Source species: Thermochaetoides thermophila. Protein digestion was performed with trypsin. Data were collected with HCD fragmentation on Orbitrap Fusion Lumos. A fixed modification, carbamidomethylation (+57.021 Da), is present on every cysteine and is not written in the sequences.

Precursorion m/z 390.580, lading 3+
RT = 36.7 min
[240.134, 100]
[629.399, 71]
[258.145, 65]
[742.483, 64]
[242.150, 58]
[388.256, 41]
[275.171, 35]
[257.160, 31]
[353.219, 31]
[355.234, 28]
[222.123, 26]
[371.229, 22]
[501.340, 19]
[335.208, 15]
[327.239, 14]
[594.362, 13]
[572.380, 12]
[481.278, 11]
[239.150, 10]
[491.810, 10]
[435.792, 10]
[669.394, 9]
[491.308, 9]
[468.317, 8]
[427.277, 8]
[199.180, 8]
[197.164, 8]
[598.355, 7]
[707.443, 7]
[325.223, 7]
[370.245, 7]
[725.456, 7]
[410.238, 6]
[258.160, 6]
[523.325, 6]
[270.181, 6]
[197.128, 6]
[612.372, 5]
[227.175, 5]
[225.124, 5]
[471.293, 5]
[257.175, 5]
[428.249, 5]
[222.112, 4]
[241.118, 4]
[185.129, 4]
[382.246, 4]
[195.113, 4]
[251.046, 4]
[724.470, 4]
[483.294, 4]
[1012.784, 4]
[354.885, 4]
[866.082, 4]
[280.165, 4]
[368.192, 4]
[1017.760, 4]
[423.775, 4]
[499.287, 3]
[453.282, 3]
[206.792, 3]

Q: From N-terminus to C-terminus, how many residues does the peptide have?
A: 11 amino acid residues.

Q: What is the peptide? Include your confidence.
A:
#1 GIEKLGALLQK (confidence 99%)

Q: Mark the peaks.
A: {"y6": 629.399, "y2-17": 258.145, "y7": 742.483, "internal LQ": 242.150, "y3": 388.256, "y2": 275.171, "y2-18": 257.160, "internal LLQ": 355.234, "y3-17": 371.229, "y4": 501.340, "y5": 572.380, "y9-18^2 M+1": 491.810, "y8^2": 435.792, "b7": 669.394, "y9-18^2": 491.308, "y8-17^2": 427.277, "internal LL-28": 199.180, "b6": 598.355, "y3-18": 370.245, "y7-17": 725.456, "b4-18": 410.238, "b5-18": 523.325, "y6-17": 612.372, "internal LL": 227.175, "b4": 428.249, "internal AL": 185.129}